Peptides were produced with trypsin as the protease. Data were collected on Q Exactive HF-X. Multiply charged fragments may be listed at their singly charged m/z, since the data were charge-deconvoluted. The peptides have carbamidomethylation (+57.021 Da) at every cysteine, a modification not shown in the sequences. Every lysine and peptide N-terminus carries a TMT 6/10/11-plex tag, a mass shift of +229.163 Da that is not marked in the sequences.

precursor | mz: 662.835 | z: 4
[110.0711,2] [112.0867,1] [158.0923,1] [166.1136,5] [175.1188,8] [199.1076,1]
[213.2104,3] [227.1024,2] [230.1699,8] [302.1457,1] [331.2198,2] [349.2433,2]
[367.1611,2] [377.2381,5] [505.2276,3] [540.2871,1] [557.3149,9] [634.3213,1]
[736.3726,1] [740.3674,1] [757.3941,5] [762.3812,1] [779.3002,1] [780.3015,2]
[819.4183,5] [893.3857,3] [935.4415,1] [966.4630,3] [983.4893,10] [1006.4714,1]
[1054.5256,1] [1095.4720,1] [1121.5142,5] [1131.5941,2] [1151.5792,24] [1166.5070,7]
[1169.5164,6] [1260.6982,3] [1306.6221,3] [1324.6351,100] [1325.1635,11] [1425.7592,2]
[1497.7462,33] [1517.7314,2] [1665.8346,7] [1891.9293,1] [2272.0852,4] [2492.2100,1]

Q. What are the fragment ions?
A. y1 175.1188 | y2 331.2198 | y2^2 166.1136 | y4 557.3149 | y6 757.3941 | y8 983.4893 | y9 1054.5256 | y10 1151.5792 | y14 1517.7314 | y21 2272.0852 | b1 377.2381 | b3 634.3213 | b4 762.3812 | b8 1131.5941 | b12 1497.7462 | b14 1665.8346 | b16 1891.9293 | y1-NH3 158.0923 | y4-NH3 540.2871 | y6-NH3 740.3674 | y8-NH3 966.4630 | a1 349.2433 | internal PE-CO 199.1076 | internal PE 227.1024 | internal PGPD 367.1611 | immonium R-NH3 112.0867 | cleaved tag 230.1699

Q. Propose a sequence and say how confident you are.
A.
- FPCQAAARPGPDPAPEAEPERR 0.99